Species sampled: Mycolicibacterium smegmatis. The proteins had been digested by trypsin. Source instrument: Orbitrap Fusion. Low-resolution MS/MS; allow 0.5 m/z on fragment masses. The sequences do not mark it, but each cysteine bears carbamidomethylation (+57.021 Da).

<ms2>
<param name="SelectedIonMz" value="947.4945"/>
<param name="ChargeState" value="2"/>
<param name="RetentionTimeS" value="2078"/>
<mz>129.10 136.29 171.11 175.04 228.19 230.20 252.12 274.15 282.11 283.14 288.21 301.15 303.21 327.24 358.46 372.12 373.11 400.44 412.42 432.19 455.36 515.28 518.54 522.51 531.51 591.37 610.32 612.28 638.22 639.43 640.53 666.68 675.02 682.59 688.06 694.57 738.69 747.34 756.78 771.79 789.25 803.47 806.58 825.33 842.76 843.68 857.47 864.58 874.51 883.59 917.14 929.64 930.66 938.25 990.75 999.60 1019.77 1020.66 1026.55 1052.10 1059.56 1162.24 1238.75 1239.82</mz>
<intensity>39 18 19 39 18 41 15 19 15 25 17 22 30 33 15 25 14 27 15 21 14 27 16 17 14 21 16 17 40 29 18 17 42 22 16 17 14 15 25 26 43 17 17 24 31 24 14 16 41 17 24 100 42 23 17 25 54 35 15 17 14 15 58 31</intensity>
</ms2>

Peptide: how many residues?
It contains 17 residues.

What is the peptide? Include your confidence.
TKAVQQPDGTWHIEGVK
Probability: 99%
Close rivals: nothing close

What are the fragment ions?
129.10 = y(1)-H2O, 228.19 = y(2)-H2O, 230.20 = b(2), 283.14 = b(3)-H2O, 301.15 = b(3), 303.21 = y(3), 400.44 = b(4), 432.19 = y(4), 682.59 = y(6), 874.51 = b(16)++, 1026.55 = y(9) or b(10), 1238.75 = y(11), 1239.82 = y(11) isotope

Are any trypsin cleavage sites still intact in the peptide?
Yes; the enzyme missed 1, after K2.